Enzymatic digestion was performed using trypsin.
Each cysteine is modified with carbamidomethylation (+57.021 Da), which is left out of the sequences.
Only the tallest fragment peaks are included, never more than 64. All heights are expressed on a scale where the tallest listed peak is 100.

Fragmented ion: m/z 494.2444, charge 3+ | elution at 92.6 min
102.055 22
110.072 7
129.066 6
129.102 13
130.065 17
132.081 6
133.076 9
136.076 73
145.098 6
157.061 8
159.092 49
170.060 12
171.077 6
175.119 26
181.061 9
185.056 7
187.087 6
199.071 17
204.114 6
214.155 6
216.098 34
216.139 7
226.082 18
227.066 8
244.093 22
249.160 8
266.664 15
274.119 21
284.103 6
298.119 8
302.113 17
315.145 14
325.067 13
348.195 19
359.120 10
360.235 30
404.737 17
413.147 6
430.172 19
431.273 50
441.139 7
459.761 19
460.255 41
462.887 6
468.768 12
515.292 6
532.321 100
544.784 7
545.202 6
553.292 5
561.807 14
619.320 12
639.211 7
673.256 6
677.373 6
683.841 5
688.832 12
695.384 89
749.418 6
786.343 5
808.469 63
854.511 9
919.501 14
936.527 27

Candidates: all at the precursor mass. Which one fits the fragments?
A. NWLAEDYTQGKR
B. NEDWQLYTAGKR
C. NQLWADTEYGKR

Candidate B.

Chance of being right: 99%
Identified fragments:
102.06,immonium E
129.07,AG internal
136.08,immonium Y
159.09,immonium W
175.12,y1
216.10,a2
216.14,y4 2+
226.08,b2-H2O
227.07,b2-NH3
244.09,b2
266.66,y5 2+
274.12,DW-CO internal
302.11,DW internal
315.15,WQ internal
348.20,y6 2+
359.12,b3
360.24,y3
404.74,y7 2+
430.17,DWQ internal
431.27,y4
459.76,y8-H2O 2+
460.26,y8-NH3 2+
468.77,y8 2+
515.29,y5-NH3
532.32,y5
545.20,b4
553.29,y9-NH3 2+
561.81,y9 2+
619.32,y10 2+
673.26,b5
677.37,y6-H2O
683.84,y11 2+
695.38,y6
786.34,b6
808.47,y7
919.50,y8-NH3
936.53,y8